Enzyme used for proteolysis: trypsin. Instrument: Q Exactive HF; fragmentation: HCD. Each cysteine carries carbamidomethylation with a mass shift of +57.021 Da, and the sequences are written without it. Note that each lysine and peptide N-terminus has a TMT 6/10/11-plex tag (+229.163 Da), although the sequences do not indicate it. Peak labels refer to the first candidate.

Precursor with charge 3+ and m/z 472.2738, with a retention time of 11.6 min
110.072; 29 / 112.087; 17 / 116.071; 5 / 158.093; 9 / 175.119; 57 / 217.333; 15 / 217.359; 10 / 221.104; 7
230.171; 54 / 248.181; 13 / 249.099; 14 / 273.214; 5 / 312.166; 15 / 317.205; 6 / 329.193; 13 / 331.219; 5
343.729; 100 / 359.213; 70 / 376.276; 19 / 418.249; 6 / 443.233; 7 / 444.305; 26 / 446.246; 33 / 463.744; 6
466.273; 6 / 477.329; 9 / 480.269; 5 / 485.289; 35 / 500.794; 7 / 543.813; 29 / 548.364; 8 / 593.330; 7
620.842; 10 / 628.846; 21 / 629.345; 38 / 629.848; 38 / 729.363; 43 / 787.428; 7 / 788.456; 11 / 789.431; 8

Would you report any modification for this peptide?
The answer is no.

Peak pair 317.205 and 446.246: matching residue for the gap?
The residue matching the gap of 129.041 is glutamate (E), residue mass 129.043.

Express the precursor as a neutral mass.
1413.800 Da, which is the difference m/z − 1.00728 multiplied by 3.

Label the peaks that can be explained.
y1 +R 175.119; y3 +PG 329.193; y4^2+ +K 343.729; y7^2+ +PAD 485.289; b1 +S 317.205; b2 +E 446.246; b5 +PAD 729.363; b6^2+ +K 543.813; y1-17 158.093; y3-17 312.166; a2 418.249; precursor-18^3+ 466.273; immonium R-17 112.087; cleaved tag 230.171

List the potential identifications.
SEPADKPGR
Match confidence: 95%

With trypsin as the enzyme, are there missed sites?
The peptide contains none.

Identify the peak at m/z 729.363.
The peak at m/z 729.363 is the ion b5, which here means the first 5 residues (SEPAD), charge 1+.

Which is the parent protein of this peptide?
Microtubule-associated protein 1S (Map1s, P0C5W1), residues 814 to 822.

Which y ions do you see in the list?
y1, y3, y4 and y7.